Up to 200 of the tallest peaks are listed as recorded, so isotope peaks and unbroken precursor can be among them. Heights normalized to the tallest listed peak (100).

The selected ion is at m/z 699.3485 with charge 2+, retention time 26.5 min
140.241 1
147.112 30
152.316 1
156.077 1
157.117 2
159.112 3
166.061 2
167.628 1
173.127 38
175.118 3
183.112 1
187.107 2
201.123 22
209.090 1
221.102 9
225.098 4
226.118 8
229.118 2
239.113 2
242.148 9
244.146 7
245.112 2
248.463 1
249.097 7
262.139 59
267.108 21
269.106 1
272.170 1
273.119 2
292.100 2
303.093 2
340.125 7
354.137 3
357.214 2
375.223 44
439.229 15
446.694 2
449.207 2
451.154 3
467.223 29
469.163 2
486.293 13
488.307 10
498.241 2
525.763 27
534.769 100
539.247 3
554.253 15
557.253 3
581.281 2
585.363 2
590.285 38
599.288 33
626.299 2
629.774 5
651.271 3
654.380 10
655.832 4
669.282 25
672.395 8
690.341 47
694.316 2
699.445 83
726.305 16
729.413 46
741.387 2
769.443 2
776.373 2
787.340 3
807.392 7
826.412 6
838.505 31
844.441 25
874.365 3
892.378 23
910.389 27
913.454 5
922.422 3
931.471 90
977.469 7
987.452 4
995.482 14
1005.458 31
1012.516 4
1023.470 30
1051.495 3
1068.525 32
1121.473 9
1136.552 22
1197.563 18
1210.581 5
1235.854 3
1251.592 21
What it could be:
  SLEHSDGPSILDK - very high, 99%
Share of listed intensity explained: 79% | Backbone bonds with an ion: 11 of 12 | Stretches of unproven order: P8-S9
Marked peaks: y1 = 147.112; a2 = 173.127; b2-18 = 183.112; b2 = 201.123; HS internal = 225.098; LD internal = 229.118; EH-28 internal = 239.113; y2-17 = 245.112; EH-18 internal = 249.097; y2 = 262.139; EH internal = 267.108; HSD internal = 340.125; EHS internal = 354.137; y3-18 = 357.214; y3 = 375.223; a4 = 439.229; b9-18^2 = 446.694; b4-18 = 449.207; b4 = 467.223; y4 = 488.307; y10-18^2 = 525.763; y10^2 = 534.769; b5 = 554.253; y11-18^2 = 590.285; y11^2 = 599.288; b12^2 = 626.299; b6-18 = 651.271; y6-18 = 654.380; y12^2 = 655.832; b6 = 669.282; y6 = 672.395; parent-18^2 = 690.341; b7 = 726.305; y7 = 729.413; y8 = 844.441; b9-18 = 892.378; b9 = 910.389; y9-18 = 913.454; y9 = 931.471; a10 = 995.482; b10-18 = 1005.458; b10 = 1023.470; y10-17 = 1051.495; y10 = 1068.525; b11 = 1136.552; y11 = 1197.563; b12 = 1251.592

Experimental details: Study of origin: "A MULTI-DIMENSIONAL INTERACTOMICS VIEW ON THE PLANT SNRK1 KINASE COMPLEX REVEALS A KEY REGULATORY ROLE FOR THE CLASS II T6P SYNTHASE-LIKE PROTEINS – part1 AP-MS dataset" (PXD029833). Source species: Arabidopsis thaliana. The digestion used trypsin.